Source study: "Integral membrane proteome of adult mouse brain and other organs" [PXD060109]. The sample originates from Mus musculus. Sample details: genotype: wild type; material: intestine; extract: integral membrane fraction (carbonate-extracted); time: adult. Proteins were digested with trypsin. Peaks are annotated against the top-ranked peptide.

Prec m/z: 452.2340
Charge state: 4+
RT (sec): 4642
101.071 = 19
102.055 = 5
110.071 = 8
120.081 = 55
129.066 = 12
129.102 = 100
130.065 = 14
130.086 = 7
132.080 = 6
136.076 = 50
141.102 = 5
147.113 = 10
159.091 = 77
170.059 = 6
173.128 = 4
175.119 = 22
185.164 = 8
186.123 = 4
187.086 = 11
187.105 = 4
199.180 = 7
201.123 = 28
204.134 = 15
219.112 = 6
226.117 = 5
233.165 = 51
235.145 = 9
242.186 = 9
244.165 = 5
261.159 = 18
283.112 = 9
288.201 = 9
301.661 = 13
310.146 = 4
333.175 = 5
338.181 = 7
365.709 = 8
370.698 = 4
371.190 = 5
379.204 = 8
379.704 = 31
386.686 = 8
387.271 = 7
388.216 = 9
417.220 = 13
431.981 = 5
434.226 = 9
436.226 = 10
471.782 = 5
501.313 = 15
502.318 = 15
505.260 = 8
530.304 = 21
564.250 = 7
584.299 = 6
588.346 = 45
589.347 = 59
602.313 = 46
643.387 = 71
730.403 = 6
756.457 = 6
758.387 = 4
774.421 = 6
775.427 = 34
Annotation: y1 at 147.113; y2 at 204.134; y3 at 333.175; y4 at 434.226; y5 at 505.260; y6 at 602.313; y6^2 at 301.661; y7 at 730.403; y7^2 at 365.709; y9^2 at 471.782; y1-H2O at 129.102; y1-NH3 at 130.086; y2-H2O at 186.123; y2-NH3 at 187.105; y6-H2O at 584.299; a2 at 283.112; imm E at 102.055; imm F at 120.081; imm Y at 136.076
Assignment: M[Oxidation]YFDKYVLKPATEGK
Conf.: 0.99
PTMs: oxidation on M1
Formula: C84H128N18O24S
Matched intensity: 33%
Bonds covered: 8 of 14
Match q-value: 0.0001
Protein: ATPase family AAA domain-containing protein 3A (Atad3a, Q925I1)
Position in protein: 486-500
Neutral mass: 1804.907 Da